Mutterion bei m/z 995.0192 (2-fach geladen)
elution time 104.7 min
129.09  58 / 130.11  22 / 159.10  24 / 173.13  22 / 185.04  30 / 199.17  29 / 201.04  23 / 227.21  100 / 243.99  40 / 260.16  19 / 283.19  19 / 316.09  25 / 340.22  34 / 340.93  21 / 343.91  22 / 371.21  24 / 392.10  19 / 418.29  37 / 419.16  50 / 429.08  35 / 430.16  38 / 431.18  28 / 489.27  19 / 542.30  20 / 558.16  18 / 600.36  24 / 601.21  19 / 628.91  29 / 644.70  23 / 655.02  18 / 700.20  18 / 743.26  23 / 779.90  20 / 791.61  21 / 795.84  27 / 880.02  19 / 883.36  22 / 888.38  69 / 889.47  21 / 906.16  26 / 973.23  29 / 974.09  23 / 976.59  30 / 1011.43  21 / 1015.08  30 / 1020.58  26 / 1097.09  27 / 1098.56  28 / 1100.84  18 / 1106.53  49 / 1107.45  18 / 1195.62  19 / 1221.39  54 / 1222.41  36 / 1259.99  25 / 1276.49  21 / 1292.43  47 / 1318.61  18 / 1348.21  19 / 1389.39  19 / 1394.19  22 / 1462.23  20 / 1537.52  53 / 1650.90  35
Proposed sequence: IIILDEADSMTSAAQAALR
Estimated probability: 99%
PTMs: none
Formula: C84H145N23O30S
Monoisotopic mass: 1988.0248 Da
Error: -0.5 ppm
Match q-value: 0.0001
From protein: Replication factor C subunit 4 (rfc4.L, Q76LD2)
Protein positions: 145-163
Matched peaks: b_2 (227.21), y_9 (888.38), y_12 (1221.39), y_11 (1106.53), y_13 (1292.43), y_4 (430.16), y_12 M+1 (1222.41), b_3 (340.22), a_2 (199.17), b_8 (883.36), y_9 M+1 (889.47), y_5 (558.16), y_7 (700.20), y_11 M+1 (1107.45)

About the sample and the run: The sample was taken from Xenopus laevis. Recorded for this sample: material: egg extract; extract: biotinylated H3.3 N-terminal tail peptide pull-down, streptavidin beads. The peptides result from digestion with trypsin. For these measurements the instrument was Orbitrap Fusion and fragmentation was done by HCD. Fragment masses are of low resolution, good to about 0.5 m/z.